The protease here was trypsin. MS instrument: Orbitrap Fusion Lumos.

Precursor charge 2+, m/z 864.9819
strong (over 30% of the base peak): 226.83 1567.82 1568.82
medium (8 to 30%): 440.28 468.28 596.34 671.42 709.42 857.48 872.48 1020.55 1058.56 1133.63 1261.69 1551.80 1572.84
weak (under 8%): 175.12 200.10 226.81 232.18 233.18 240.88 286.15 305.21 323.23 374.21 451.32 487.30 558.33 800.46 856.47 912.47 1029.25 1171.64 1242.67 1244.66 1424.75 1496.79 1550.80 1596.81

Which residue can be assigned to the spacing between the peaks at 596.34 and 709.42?
For a gap of 113.08, the match is leucine or isoleucine (L/I), with residue mass 113.08.

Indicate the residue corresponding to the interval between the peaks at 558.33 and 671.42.
A gap of 113.09 fits leucine or isoleucine (L/I), residue mass 113.08.

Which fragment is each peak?
y1 175.12
y2-NH3 286.15
tag ion 305.21
y3 374.21
a1 440.28
b1 468.28
y4 487.30
y5 558.33
b2 596.34
y6 671.42
b3 709.42
y7 800.46
prec-NH3 2+ 856.47
y8 857.48
b4 872.48
y9 1020.55
b6 1058.56
y10 1133.63
b7 1171.64
b8 1242.67
y11-NH3 1244.66
y11 1261.69

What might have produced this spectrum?
(+304.21)-YQLYGELALAQR - 99%